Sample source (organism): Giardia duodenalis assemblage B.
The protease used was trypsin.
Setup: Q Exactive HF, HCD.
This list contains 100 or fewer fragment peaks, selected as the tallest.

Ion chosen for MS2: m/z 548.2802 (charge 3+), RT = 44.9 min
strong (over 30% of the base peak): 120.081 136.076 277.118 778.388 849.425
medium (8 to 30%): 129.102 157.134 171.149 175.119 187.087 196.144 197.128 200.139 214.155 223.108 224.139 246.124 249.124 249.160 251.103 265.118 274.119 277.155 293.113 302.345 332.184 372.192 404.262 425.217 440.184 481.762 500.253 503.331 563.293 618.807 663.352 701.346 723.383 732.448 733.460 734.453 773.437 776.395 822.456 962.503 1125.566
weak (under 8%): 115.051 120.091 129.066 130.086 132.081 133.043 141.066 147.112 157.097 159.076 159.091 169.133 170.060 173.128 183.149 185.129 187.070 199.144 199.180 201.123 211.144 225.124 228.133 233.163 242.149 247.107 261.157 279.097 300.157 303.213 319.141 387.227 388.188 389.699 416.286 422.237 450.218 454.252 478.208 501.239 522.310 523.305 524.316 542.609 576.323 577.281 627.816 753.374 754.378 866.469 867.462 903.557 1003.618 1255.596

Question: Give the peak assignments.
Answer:
| m/z | ion |
|---|---|
| 175.119 | y1 |
| 303.213 | y2 |
| 404.262 | y3 |
| 503.331 | y4 |
| 663.352 | y5 |
| 332.184 | y5++ |
| 778.388 | y6 |
| 389.699 | y6++ |
| 849.425 | y7 |
| 425.217 | y7++ |
| 962.503 | y8 |
| 481.762 | y8++ |
| 1125.566 | y9 |
| 563.293 | y9++ |
| 627.816 | y10++ |
| 701.346 | y11++ |
| 242.149 | b2 |
| 387.227 | y3-NH3 |
| 618.807 | y10-H2O++ |
| 224.139 | b2-H2O |
| 225.124 | b2-NH3 |
| 372.192 | b3-NH3 |
| 500.253 | b4-H2O |
| 501.239 | b4-NH3 |
| 776.395 | b6-H2O |
| 214.155 | a2 |
| 542.609 | precursor-NH3+++ |
| 157.134 | LA-CO internal |
| 159.076 | AD-CO internal |
| 173.128 | VT-CO internal |
| 185.129 | LA internal |
| 187.070 | AD internal |
| 201.123 | VT internal |
| 249.124 | FE-CO internal |
| 249.160 | YL-CO internal |
| 265.118 | EY-CO internal |
| 277.118 | FE internal |
| 277.155 | YL internal |
| 293.113 | EY internal |
| 300.157 | LAD internal |
| 440.184 | FEY internal |
| 120.081 | Imm-F |
| 133.043 | Imm-C(cam) |
| 136.076 | Imm-Y |

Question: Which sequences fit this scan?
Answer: QLFEYLADC(+57.02)VTKR
Assignment confidence: 0.99